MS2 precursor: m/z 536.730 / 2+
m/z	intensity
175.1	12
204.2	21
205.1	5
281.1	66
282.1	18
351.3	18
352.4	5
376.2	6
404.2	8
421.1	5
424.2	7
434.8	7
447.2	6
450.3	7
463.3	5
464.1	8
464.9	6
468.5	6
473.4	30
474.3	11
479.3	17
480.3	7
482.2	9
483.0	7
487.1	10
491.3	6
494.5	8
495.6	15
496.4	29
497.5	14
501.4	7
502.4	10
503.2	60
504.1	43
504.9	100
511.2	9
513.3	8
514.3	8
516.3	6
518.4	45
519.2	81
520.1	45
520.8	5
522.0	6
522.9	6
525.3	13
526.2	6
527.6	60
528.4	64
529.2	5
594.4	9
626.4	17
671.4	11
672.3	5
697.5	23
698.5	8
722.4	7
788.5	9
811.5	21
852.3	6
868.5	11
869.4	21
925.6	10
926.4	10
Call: M(+15.99)GGNAM(+15.99)QFGK
Assignment confidence: 99%
Other contenders: none
Modified residues: oxidation on M1 and oxidation on M6 | Elemental formula: C43H69N13O15S2 | Calculated monoisotopic mass: 1071.4478 Da | Explained intensity: 25% | Backbone bonds with an ion: 8 of 9 | Measured neutral mass: 1071.445 Da | Residues whose order the peaks leave open: G9-K10
Matched peaks:
| m/z | ion |
|---|---|
| 527.6 | p-H2O 2+ |
| 697.5 | y6 |
| 869.4 | b8 |
| 811.5 | y7 |
| 204.2 | y2 |
| 351.3 | y3 |
| 626.4 | y5 |
| 479.3 | y4 |
| 868.5 | y8 |
| 925.6 | y9 |
| 594.4 | b6 |
| 698.5 | y6 iso1 |
| 480.3 | y4 iso1 |
| 434.8 | y8 2+ |
| 722.4 | b7 |
| 447.2 | b5 |
| 376.2 | b4 |
| 852.3 | b8-NH3 |
| 352.4 | y3 iso1 |
| 463.3 | y9 2+ |

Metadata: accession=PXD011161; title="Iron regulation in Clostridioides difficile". In terms of species, the sample is from Clostridioides difficile 050-P50-2011. Experimental condition: material: cells (cytoplasmic proteome); genotype: wild type; treatment: high iron; dose: 15 µM iron; time: exponential growth phase; medium: Clostridium difficile minimal medium (CDMM). Proteins were digested with trypsin. Data were collected with CID fragmentation on LTQ Orbitrap Elite. Fragments were measured at unit resolution, so match them within 0.5 m/z.